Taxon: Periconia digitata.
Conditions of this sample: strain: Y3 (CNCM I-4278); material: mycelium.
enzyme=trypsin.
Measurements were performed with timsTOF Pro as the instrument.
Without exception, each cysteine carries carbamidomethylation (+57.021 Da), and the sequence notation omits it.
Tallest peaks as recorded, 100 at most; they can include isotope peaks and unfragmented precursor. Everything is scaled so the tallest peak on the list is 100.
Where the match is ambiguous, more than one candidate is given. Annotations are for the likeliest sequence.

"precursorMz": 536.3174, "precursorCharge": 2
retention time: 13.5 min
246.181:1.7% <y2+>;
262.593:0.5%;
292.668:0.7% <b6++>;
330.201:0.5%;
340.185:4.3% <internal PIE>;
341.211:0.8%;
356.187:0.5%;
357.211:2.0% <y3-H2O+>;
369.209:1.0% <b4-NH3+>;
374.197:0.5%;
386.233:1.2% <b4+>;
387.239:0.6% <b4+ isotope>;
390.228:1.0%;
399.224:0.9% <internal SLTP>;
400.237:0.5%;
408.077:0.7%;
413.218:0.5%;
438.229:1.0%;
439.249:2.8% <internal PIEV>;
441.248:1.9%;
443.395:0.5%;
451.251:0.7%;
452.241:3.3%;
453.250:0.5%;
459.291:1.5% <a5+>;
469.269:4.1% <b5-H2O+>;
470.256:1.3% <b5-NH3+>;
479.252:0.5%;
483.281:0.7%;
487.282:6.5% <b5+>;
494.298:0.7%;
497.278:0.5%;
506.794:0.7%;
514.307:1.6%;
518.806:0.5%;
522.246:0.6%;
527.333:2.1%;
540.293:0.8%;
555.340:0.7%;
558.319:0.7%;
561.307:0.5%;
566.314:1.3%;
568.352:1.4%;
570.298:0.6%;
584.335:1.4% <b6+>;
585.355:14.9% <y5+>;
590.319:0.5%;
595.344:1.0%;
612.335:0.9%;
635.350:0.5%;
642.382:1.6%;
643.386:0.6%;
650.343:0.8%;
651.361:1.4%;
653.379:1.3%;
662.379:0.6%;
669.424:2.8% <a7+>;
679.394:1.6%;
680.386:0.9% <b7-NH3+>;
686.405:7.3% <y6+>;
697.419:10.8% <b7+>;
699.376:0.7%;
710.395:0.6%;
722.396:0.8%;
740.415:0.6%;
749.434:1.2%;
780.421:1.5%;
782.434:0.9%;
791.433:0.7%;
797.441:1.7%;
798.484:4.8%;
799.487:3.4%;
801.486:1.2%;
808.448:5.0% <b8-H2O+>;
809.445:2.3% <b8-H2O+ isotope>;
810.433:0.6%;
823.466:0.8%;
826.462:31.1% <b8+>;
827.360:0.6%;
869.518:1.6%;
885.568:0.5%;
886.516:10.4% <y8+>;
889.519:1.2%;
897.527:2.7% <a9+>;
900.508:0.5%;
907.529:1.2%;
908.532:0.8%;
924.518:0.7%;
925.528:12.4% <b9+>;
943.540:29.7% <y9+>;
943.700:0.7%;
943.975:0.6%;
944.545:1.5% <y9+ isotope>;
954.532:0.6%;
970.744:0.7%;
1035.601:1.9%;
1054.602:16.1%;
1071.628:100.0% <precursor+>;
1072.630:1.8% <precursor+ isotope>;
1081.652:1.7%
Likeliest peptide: KGSLTPIEVK (prob. 99%)
PTMs: none | Elemental formula: C48H86N12O15 | Calculated monoisotopic mass: 1070.6336 Da | Share of listed intensity explained: 75% | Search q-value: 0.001 | Source protein: 1,3-beta-glucanosyltransferase (PDIGIT_LOCUS2756, A0A9W4U6I7) | Protein positions: 17-26 | Species: Periconia digitata | Neutral mass: 1070.620 Da | Residues the ladder does not order: S3-L4